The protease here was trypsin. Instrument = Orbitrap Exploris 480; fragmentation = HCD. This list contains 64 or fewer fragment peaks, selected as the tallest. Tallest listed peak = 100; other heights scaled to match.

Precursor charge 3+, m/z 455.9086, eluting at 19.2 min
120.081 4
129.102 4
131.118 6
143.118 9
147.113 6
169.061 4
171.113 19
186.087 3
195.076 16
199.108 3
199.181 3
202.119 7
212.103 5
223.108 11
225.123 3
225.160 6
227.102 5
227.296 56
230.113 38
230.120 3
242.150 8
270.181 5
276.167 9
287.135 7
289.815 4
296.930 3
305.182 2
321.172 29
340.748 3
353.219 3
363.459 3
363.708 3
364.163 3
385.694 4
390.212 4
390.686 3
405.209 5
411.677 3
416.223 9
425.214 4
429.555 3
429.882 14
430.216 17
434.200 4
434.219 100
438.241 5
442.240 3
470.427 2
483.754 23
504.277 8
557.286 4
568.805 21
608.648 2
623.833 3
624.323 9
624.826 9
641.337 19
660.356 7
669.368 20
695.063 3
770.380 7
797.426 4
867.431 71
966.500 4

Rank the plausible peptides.
TQGLVPEHVETR (0.99)

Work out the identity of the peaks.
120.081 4 none
129.102 4 none
131.118 6 none
143.118 9 internal-GL-CO
147.113 6 none
169.061 4 none
171.113 19 internal-GL
186.087 3 internal-QG
195.076 16 none
199.108 3 internal-PE-CO
199.181 3 none
202.119 7 a2
212.103 5 b2-H2O
223.108 11 none
225.123 3 none
225.160 6 none
227.102 5 internal-PE
227.296 56 none
230.113 38 b2
230.120 3 none
242.150 8 none
270.181 5 internal-GLV
276.167 9 y2
287.135 7 b3
289.815 4 none
296.930 3 none
305.182 2 none
321.172 29 y5²⁺
340.748 3 none
353.219 3 none
363.459 3 none
363.708 3 none
364.163 3 internal-PEH
385.694 4 y6²⁺
390.212 4 none
390.686 3 none
405.209 5 y3
411.677 3 none
416.223 9 none
425.214 4 y7-H2O²⁺
429.555 3 none
429.882 14 none
430.216 17 none
434.200 4 none
434.219 100 y7²⁺
438.241 5 none
442.240 3 none
470.427 2 none
483.754 23 y8²⁺
504.277 8 y4
557.286 4 none
568.805 21 y10²⁺
608.648 2 none
623.833 3 y11-H2O²⁺
624.323 9 y11-NH3²⁺
624.826 9 y11-NH3²⁺ isotope
641.337 19 y5
660.356 7 none
669.368 20 none
695.063 3 none
770.380 7 y6
797.426 4 none
867.431 71 y7
966.500 4 y8

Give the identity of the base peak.
At m/z 434.219: y7²⁺, corresponding to the last 7 residues (PEHVETR), charge 2+.